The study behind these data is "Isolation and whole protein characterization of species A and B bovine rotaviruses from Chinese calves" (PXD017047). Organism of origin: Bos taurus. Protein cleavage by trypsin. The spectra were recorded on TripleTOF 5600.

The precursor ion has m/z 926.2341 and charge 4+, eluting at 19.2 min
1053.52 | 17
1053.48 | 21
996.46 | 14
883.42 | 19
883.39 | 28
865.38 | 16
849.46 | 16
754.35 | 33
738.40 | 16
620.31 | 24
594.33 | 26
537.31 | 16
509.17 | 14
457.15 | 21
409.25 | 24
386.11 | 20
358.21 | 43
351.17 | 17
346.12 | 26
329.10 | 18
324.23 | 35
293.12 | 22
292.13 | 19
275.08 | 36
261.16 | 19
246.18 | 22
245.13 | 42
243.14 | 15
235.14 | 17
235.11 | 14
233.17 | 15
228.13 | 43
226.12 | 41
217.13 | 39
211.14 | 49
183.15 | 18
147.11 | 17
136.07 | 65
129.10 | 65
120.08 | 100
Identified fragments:
m/z 147.11: y1
m/z 246.18: y2
m/z 409.25: y3
m/z 537.31: y5
m/z 594.33: y6
m/z 754.35: y7
m/z 883.39: y8
m/z 1053.52: y10
m/z 228.13: b2
m/z 129.10: y1-H2O
m/z 865.38: y8-H2O
m/z 292.13: int. GAY
m/z 346.12: int. C(cam)GGA
m/z 358.21: int. PFI
m/z 620.31: int. PFIFD
m/z 120.08: Imm-F
m/z 136.07: Imm-Y
Leading candidate: LNKPFIFDTKPLIVQYEVNFQNGIEC(cam)GGAYVK
Est. probability: 45%
Not ruled out: LNKPFLFDTKPLIVQYEVNFQNGIEC(cam)GGAYVK (prob. 45%)